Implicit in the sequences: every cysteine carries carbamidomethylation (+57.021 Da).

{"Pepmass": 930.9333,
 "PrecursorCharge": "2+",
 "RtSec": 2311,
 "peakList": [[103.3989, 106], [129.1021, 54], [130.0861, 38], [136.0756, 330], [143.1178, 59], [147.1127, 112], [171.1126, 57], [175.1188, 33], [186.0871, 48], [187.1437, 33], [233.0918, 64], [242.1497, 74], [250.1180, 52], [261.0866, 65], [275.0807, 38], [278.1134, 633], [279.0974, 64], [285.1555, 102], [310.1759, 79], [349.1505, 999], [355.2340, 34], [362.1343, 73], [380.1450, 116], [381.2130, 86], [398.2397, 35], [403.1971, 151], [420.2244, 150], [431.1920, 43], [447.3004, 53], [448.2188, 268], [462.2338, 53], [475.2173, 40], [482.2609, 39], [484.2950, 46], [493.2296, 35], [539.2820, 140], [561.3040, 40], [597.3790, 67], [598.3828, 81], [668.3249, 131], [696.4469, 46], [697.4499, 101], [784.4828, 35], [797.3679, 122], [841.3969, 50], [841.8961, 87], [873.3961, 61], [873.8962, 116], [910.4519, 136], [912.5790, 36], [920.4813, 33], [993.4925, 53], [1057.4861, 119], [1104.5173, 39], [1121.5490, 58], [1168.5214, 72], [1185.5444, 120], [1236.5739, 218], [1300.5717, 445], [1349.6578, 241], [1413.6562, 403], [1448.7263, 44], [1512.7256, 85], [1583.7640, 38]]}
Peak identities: y1-H2O 129.10; y1-NH3 130.09; Y immonium 136.08; int. AV-CO 143.12; y1 147.11; int. AV 171.11; int. NA 186.09; a2 250.12; b2-NH3 261.09; b2 278.11; int. NAV 285.16; y2 310.18; b3 349.15; y3 381.21; int. NAVI 398.24; a4 420.22; b4-NH3 431.19; b4 448.22; y4 482.26; y5 539.28; b5 561.30; y6 668.32; y7 797.37; y8 910.45; y9-CH4SO 993.49; y9 1057.49; y10-CH4SO 1121.55; y10-NH3 1168.52; y10 1185.54; y11-CH4SO 1236.57; y11 1300.57; y12-CH4SO 1349.66; y12 1413.66; y13-CH4SO 1448.73; y13 1512.73; y14 1583.76
Likeliest peptide: YNAVIDQM[Oxidation]LEEGTAYK (prob. 99%)
Elemental formula: C81H125N19O29S; Monoisotopic mass: 1859.8611 Da; Precursor error: -4.9 ppm; Intensity explained: 76%; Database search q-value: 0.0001; Neutral mass: 1859.852 Da; Order not shown by the fragments: Y1-N2

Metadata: The digest was prepared with trypsin. The instrument was Orbitrap Exploris 480, and the fragmentation method was HCD.